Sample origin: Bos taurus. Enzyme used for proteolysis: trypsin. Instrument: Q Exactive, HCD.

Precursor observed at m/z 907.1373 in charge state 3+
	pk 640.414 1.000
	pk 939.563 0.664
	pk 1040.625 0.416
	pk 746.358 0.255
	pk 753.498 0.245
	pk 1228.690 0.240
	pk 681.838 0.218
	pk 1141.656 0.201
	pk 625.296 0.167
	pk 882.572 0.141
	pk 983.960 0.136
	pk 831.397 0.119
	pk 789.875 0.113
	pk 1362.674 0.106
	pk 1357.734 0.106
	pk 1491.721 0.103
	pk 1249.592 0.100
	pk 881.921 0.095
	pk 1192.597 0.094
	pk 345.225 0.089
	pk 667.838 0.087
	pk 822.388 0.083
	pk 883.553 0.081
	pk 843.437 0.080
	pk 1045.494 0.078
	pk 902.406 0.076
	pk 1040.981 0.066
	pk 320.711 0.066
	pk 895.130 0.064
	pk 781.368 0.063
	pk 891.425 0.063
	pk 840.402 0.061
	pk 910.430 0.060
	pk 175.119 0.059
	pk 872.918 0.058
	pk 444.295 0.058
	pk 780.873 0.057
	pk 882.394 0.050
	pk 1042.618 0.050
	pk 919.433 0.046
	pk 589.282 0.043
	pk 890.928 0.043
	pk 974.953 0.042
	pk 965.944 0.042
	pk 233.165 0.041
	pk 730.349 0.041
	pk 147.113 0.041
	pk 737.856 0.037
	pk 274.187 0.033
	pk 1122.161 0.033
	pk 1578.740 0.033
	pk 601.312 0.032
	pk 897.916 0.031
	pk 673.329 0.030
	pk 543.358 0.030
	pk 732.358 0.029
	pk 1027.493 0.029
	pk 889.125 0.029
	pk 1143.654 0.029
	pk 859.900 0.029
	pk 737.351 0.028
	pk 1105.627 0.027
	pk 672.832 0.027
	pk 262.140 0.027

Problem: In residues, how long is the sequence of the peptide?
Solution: The peptide is 25 residues long.

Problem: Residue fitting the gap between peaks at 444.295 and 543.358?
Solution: Peak-to-peak difference 99.063; matches valine (V), residue mass 99.068.

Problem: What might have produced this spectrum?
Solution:
1. KTFSHELSDFGLESTTGEIPVVAVR - 99%

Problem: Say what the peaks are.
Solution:
mz,ion
640.414,y6
939.563,y9
746.358,b13++
753.498,y7
1228.690,y12
681.838,b12++
1141.656,y11
625.296,b11++
983.960,b18++
831.397,b15-H2O++
789.875,b14++
1362.674,b12
1357.734,y13
1491.721,b13
1249.592,b11
881.921,b16-H2O++
345.225,y3
843.437,b7
1045.494,b9
320.711,y6++
781.368,b14-NH3++
891.425,b16++ isotope
840.402,b15++
910.430,b17-H2O++
175.119,y1
444.295,y4
780.873,b14-H2O++
919.433,b17++
890.928,b16++
974.953,b18-H2O++
730.349,b6
737.856,b13-H2O++ isotope
274.187,y2
1578.740,b14
601.312,b5
673.329,b12-NH3++
543.358,y5
1027.493,b9-H2O
737.351,b13-H2O++
672.832,b12-H2O++

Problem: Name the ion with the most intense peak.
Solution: Assignment for m/z 640.414: y6, i.e. the last 6 residues (PVVAVR), charge 1+.

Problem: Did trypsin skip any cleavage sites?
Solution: The sequence shows 1: after K1.

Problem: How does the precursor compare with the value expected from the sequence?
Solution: Against the calculated m/z of 907.1361, the error is +1.3 ppm.